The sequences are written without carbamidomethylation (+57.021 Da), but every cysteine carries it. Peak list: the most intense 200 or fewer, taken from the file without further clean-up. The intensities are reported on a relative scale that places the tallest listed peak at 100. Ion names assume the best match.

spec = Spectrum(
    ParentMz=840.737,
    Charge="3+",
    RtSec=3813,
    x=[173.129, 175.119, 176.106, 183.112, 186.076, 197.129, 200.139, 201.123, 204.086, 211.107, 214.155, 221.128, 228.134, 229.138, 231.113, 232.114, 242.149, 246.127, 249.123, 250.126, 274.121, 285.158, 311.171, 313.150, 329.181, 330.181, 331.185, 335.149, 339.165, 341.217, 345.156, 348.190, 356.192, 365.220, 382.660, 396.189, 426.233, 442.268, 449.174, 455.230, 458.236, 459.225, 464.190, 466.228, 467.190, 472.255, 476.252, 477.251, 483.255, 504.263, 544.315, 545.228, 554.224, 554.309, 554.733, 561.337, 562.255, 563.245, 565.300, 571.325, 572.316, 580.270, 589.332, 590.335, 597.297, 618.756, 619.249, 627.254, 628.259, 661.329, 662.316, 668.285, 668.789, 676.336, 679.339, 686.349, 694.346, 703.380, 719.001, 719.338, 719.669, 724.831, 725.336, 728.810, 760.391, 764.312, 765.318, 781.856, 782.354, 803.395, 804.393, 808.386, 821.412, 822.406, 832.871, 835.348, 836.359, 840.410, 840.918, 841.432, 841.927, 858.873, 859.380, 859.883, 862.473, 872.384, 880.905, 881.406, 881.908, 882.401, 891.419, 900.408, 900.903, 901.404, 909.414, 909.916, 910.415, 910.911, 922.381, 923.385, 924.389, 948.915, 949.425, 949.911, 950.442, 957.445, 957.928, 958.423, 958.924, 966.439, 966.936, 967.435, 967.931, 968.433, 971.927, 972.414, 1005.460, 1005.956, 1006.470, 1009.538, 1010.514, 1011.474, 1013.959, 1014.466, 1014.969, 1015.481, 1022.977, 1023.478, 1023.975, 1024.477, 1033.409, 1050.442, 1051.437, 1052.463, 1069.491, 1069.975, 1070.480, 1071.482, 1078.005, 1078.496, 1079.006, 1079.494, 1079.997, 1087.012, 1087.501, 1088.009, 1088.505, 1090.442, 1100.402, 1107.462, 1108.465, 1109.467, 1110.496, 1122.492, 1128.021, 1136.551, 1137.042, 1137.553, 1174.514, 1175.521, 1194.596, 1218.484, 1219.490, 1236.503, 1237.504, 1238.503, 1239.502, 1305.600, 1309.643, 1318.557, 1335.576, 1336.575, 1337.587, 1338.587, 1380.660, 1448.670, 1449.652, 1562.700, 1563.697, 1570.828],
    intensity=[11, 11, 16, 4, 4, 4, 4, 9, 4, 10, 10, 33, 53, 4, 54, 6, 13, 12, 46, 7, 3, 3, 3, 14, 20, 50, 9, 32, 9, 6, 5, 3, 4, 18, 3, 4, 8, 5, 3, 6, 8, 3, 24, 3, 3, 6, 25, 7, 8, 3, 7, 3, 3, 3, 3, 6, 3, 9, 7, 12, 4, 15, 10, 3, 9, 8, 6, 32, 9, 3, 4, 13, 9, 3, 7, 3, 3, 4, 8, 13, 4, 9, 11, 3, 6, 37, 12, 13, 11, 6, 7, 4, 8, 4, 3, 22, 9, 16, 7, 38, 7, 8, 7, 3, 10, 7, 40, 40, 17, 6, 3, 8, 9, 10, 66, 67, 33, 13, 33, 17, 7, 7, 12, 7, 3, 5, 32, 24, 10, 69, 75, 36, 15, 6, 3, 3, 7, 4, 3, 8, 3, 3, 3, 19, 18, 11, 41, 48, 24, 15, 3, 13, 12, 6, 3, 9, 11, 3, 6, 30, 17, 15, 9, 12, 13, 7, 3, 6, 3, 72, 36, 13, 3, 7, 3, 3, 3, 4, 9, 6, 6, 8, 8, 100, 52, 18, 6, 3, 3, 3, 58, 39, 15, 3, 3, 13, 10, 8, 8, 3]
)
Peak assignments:
int(TV-CO) 173.13
y1 175.12
int(TV-H2O) 183.11
int(VQ-CO) 200.14
int(TV) 201.12
int(QL-CO) 214.16
a2 221.13
int(VQ) 228.13
int(VQ) iso1 229.14
b2-H2O 231.11
b2-H2O iso1 232.11
int(QL) 242.15
b2 249.12
b2 iso1 250.13
int(LNG) 285.16
int(TVQ-H2O) 311.17
int(PTN) 313.15
int(TVQ) 329.18
b3-H2O 330.18
b3-H2O iso1 331.19
y2 335.15
int(VQL) 341.22
b3 348.19
int(QLN) 356.19
y5^2 382.66
int(PTNL) 426.23
int(TVQL) 442.27
b4-H2O 458.24
b4-NH3 459.23
y3 464.19
b4 476.25
b4 iso1 477.25
y9-H2O^2 545.23
a5 561.34
b5-H2O 571.33
b5 589.33
b5 iso1 590.34
y10^2 618.76
y4 627.25
y4 iso1 628.26
y11^2 668.29
y11^2 iso1 668.79
b6-NH3 686.35
b6 703.38
y12^2 724.83
y12^2 iso1 725.34
b7 760.39
y5 764.31
y5 iso1 765.32
y13^2 781.86
y13^2 iso1 782.35
y6 835.35
y6 iso1 836.36
y15-NH3^2 872.38
y15^2 880.91
y15^2 iso1 881.41
y15^2 iso2 881.91
y16-H2O^2 900.41
y16-H2O^2 iso1 900.90
y16-H2O^2 iso2 901.40
y16^2 909.41
y16^2 iso1 909.92
y16^2 iso2 910.42
y16^2 iso3 910.91
y7 922.38
y7 iso1 923.39
y7 iso2 924.39
y17-NH3^2 957.93
y17-NH3^2 iso1 958.42
y17-NH3^2 iso2 958.92
y17^2 966.44
y17^2 iso1 966.94
y17^2 iso2 967.44
y17^2 iso3 967.93
y18-NH3^2 1014.47
y18-NH3^2 iso1 1014.97
y18^2 1022.98
y18^2 iso1 1023.48
y18^2 iso2 1023.98
y18^2 iso3 1024.48
y8-NH3 1033.41
y8 1050.44
y8 iso1 1051.44
y19-H2O^2 1078.01
y19-NH3^2 1078.50
y19-NH3^2 iso1 1079.01
y19^2 1087.01
y9-NH3 1090.44
y9 1107.46
y9 iso1 1108.47
y9 iso2 1109.47
y20-NH3^2 1128.02
y20^2 1136.55
y10-H2O 1218.48
y10-NH3 1219.49
y10 1236.50
y10 iso1 1237.50
y10 iso2 1238.50
y10 iso3 1239.50
y11-NH3 1318.56
y11 1335.58
y11 iso1 1336.58
y11 iso2 1337.59
y11 iso3 1338.59
y12 1448.67
y13 1562.70
y13 iso1 1563.70
Assignment: FTVQLNGPTNLVEGQSAHYECR (almost certain, 99%)
PTMs: only the fixed ones; Calculated mass: 2519.1863 Da; Intensity explained: 78%; Bonds covered: 19 of 21; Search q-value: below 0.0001; Neutral mass: 2519.189 Da

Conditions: The sample is from Nasonia vitripennis. For digestion, trypsin was used. The mass spectrometer was Q Exactive HF.